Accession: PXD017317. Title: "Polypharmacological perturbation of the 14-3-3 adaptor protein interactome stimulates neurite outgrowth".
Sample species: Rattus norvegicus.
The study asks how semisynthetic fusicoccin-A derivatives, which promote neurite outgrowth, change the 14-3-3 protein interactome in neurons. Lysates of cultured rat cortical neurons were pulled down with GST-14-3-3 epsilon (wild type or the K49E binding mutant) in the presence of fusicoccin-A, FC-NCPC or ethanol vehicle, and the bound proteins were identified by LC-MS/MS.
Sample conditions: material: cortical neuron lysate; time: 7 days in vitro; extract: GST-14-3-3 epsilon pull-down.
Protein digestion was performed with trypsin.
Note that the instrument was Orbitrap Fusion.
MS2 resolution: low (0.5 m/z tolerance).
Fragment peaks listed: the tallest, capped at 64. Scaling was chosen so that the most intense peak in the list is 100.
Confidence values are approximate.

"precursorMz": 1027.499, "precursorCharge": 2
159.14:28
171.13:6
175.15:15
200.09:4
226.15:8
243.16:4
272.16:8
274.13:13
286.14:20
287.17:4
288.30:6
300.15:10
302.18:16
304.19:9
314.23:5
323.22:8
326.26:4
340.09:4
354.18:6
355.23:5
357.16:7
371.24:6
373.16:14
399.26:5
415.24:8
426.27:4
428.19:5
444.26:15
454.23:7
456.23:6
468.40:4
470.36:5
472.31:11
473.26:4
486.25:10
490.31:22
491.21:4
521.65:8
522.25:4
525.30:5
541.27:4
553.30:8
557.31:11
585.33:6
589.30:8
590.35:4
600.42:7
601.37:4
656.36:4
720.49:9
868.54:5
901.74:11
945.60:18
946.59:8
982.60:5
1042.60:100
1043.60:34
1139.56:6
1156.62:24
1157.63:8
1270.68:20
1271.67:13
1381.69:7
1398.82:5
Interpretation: VADWLAQNNPPQMVWER
P(correct): 99%
Calculated mass: 2052.9840 Da; Share of listed intensity explained: 63%; Bonds covered: 14 of 16; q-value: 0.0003; Residues the ladder does not order: V1-A2, P11-Q12
Ion assignments: 159.14 [immonium W], 171.13 [b2], 175.15 [y1], 286.14 [b3], 304.19 [y2], 444.26 [a4], 454.23 [b4-H2O], 472.31 [b4], 490.31 [y3], 491.21 [y3 iso1], 557.31 [a5], 585.33 [b5], 589.30 [y4], 590.35 [y4 iso1], 656.36 [b6], 720.49 [y5], 945.60 [y7], 946.59 [y7 iso1], 1042.60 [y8], 1043.60 [y8 iso1], 1139.56 [y9-NH3], 1156.62 [y9], 1157.63 [y9 iso1], 1270.68 [y10], 1271.67 [y10 iso1], 1381.69 [y11-NH3], 1398.82 [y11]